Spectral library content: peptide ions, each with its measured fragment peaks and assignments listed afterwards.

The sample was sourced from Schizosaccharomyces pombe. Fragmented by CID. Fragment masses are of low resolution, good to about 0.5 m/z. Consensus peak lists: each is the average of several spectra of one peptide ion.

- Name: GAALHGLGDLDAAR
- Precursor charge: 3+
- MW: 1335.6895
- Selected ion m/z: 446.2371
|| Mass || Rel. Int. || Annotation ||
|| 246.20 || 9 || y2 ||
|| 273.10 || 10 || y5²⁺ ||
|| 287.30 || 9 ||  ||
|| 288.30 || 7 ||  ||
|| 296.60 || 9 ||  ||
|| 317.20 || 46 || y3 ||
|| 342.10 || 10 ||  ||
|| 368.70 || 23 ||  ||
|| 373.30 || 8 ||  ||
|| 382.70 || 16 ||  ||
|| 387.40 || 16 ||  ||
|| 396.60 || 19 || b9²⁺ ||
|| 403.70 || 10 ||  ||
|| 427.40 || 10 ||  ||
|| 430.10 || 37 ||  ||
|| 431.00 || 13 ||  ||
|| 432.20 || 100 || y4 ||
|| 433.30 || 14 || y4 13C ||
|| 436.60 || 18 ||  ||
|| 437.40 || 11 ||  ||
|| 439.50 || 26 ||  ||
|| 453.40 || 11 || b10²⁺ ||
|| 501.80 || 17 || b11-H2O²⁺ ||
|| 510.90 || 26 || b11²⁺ ||
|| 512.90 || 7 || y10²⁺ ||
|| 516.40 || 9 ||  ||
|| 545.30 || 18 || y5 ||
|| 546.30 || 10 ||  ||
|| 569.40 || 15 || y11²⁺ ||
|| 573.40 || 47 ||  ||
|| 574.40 || 9 ||  ||
|| 596.00 || 20 ||  ||
|| 605.00 || 93 || y12²⁺ ||
|| 605.90 || 18 ||  ||
|| 620.40 || 13 || b7 ||
|| 665.30 || 19 ||  ||
|| 677.40 || 7 || b8 ||
|| 717.30 || 11 || y7 ||
|| 764.40 || 13 ||  ||
|| 792.30 || 21 || b9 ||
Conf.: 99%

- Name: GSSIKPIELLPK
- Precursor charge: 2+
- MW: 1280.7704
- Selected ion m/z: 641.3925
|| Mass || Rel. Int. || Annotation ||
|| 226.20 || 10 || y2-H2O ||
|| 244.20 || 34 || y2 ||
|| 281.20 || 7 ||  ||
|| 299.10 || 8 ||  ||
|| 327.20 || 10 || b4-H2O ||
|| 345.20 || 6 || b4 ||
|| 357.30 || 4 || y3 ||
|| 453.20 || 5 || y4-NH3 ||
|| 469.50 || 9 || y8²⁺ ||
|| 470.40 || 16 || y4 ||
|| 525.90 || 4 || y9²⁺ ||
|| 566.40 || 13 ||  ||
|| 569.40 || 9 || y10²⁺ ||
|| 606.00 || 8 ||  ||
|| 615.10 || 12 ||  ||
|| 621.10 || 5 ||  ||
|| 623.60 || 26 ||  ||
|| 624.40 || 4 ||  ||
|| 629.00 || 5 ||  ||
|| 632.50 || 63 || p-H2O²⁺ ||
|| 694.50 || 23 || y6-H2O ||
|| 695.50 || 5 ||  ||
|| 697.50 || 4 ||  ||
|| 732.90 || 4 ||  ||
|| 790.00 || 5 ||  ||
|| 807.60 || 4 ||  ||
|| 809.50 || 100 || y7 ||
|| 810.50 || 31 || y7 13C ||
|| 812.40 || 17 || b8 ||
|| 813.40 || 5 || b8 13C ||
|| 874.50 || 6 ||  ||
|| 925.40 || 10 || b9 ||
|| 926.50 || 4 || b9 13C ||
|| 937.50 || 24 || y8 ||
|| 938.60 || 9 || y8 13C ||
|| 1020.50 || 12 || b10-H2O ||
|| 1021.60 || 5 ||  ||
|| 1038.50 || 73 || b10 ||
|| 1039.60 || 29 || b10 13C ||
|| 1050.60 || 5 || y9 ||
Conf.: 99%

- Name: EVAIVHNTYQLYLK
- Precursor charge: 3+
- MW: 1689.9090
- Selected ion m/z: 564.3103
|| Mass || Rel. Int. || Annotation ||
|| 332.80 || 1 ||  ||
|| 367.30 || 6 ||  ||
|| 395.20 || 14 || b4-H2O ||
|| 414.60 || 1 ||  ||
|| 423.60 || 4 ||  ||
|| 482.60 || 1 ||  ||
|| 488.30 || 3 ||  ||
|| 491.30 || 2 ||  ||
|| 494.20 || 2 ||  ||
|| 496.20 || 6 ||  ||
|| 505.30 || 4 || b9-H2O²⁺ ||
|| 536.40 || 3 || y4 ||
|| 581.40 || 2 ||  ||
|| 587.20 || 1 ||  ||
|| 590.50 || 7 || y9²⁺ ||
|| 622.70 || 1 ||  ||
|| 625.90 || 2 || b11-H2O²⁺ ||
|| 631.10 || 15 || y10-H2O²⁺ ||
|| 632.00 || 1 ||  ||
|| 633.40 || 2 ||  ||
|| 639.90 || 100 || y10²⁺ ||
|| 641.00 || 2 ||  ||
|| 646.80 || 1 ||  ||
|| 653.90 || 1 ||  ||
|| 659.20 || 1 ||  ||
|| 664.50 || 14 || y5 ||
|| 665.40 || 1 || y5 13C ||
|| 672.90 || 1 ||  ||
|| 687.40 || 1 ||  ||
|| 689.70 || 6 ||  ||
|| 690.50 || 1 ||  ||
|| 696.60 || 6 || y11²⁺ ||
|| 707.60 || 2 || b12-H2O²⁺ ||
|| 731.90 || 10 || y12²⁺ ||
|| 752.70 || 2 ||  ||
|| 763.80 || 2 ||  ||
|| 827.50 || 2 ||  ||
|| 828.50 || 3 ||  ||
|| 846.50 || 4 || b8-H2O ||
Conf.: 99%

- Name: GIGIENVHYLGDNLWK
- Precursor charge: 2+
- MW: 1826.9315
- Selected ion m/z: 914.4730
|| Mass || Rel. Int. || Annotation ||
|| 560.30 || 48 || y4 ||
|| 666.40 || 23 || b7-NH3 ||
|| 683.20 || 17 || b7 ||
|| 732.30 || 48 || y6 ||
|| 733.40 || 17 || y6 13C ||
|| 744.50 || 13 || y12²⁺ ||
|| 782.40 || 21 ||  ||
|| 820.30 || 50 || b8 ||
|| 821.40 || 21 || b8 13C ||
|| 827.40 || 17 || y7-H2O ||
|| 829.50 || 41 || y14²⁺ ||
|| 829.80 || 22 ||  ||
|| 845.20 || 59 || y7 ||
|| 846.60 || 21 ||  ||
|| 857.50 || 13 ||  ||
|| 879.00 || 57 ||  ||
|| 879.50 || 19 ||  ||
|| 896.00 || 40 ||  ||
|| 897.20 || 49 ||  ||
|| 983.20 || 42 || b9 ||
|| 984.40 || 22 ||  ||
|| 1008.30 || 72 || y8 ||
|| 1009.50 || 29 ||  ||
|| 1096.30 || 51 || b10 ||
|| 1097.60 || 23 ||  ||
|| 1127.20 || 13 ||  ||
|| 1145.50 || 100 || y9 ||
|| 1146.40 || 61 || y9 13C ||
|| 1147.50 || 27 ||  ||
|| 1244.40 || 19 || y10 ||
|| 1268.50 || 48 || b12 ||
|| 1269.40 || 33 || b12 13C ||
|| 1358.60 || 28 || y11 ||
|| 1359.50 || 21 || y11 13C ||
|| 1487.60 || 21 || y12 ||
|| 1488.40 || 14 || y12 13C ||
|| 1495.50 || 31 || b14 ||
|| 1496.50 || 21 || b14 13C ||
|| 1681.50 || 15 || b15 ||
|| 1682.60 || 15 || b15 13C ||
Conf.: 99%

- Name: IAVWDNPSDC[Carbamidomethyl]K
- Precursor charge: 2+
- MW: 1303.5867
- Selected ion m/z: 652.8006
|| Mass || Rel. Int. || Annotation ||
|| 307.10 || 16 || y2 ||
|| 554.50 || 8 ||  ||
|| 560.70 || 64 || y9²⁺ ||
|| 561.40 || 20 ||  ||
|| 566.00 || 11 ||  ||
|| 585.50 || 21 ||  ||
|| 586.40 || 10 ||  ||
|| 599.10 || 9 ||  ||
|| 600.50 || 10 ||  ||
|| 601.30 || 15 ||  ||
|| 604.30 || 8 ||  ||
|| 606.20 || 29 || y5 ||
|| 607.30 || 10 || y5 13C ||
|| 608.50 || 8 ||  ||
|| 610.40 || 9 ||  ||
|| 615.60 || 9 ||  ||
|| 617.20 || 19 ||  ||
|| 618.40 || 13 ||  ||
|| 621.50 || 10 ||  ||
|| 626.70 || 13 ||  ||
|| 631.00 || 13 ||  ||
|| 632.20 || 20 ||  ||
|| 634.30 || 25 ||  ||
|| 635.30 || 48 ||  ||
|| 636.10 || 19 ||  ||
|| 641.20 || 21 ||  ||
|| 644.30 || 100 ||  ||
|| 682.60 || 12 ||  ||
|| 715.50 || 20 ||  ||
|| 720.20 || 46 || y6 ||
|| 721.50 || 19 ||  ||
|| 748.70 || 8 ||  ||
|| 835.20 || 50 || y7 ||
|| 836.30 || 16 || y7 13C ||
|| 852.20 || 9 ||  ||
|| 998.50 || 18 || b9 ||
|| 999.40 || 8 || b9 13C ||
|| 1021.40 || 53 || y8 ||
|| 1022.40 || 30 || y8 13C ||
|| 1120.40 || 18 || y9 ||
Conf.: 99%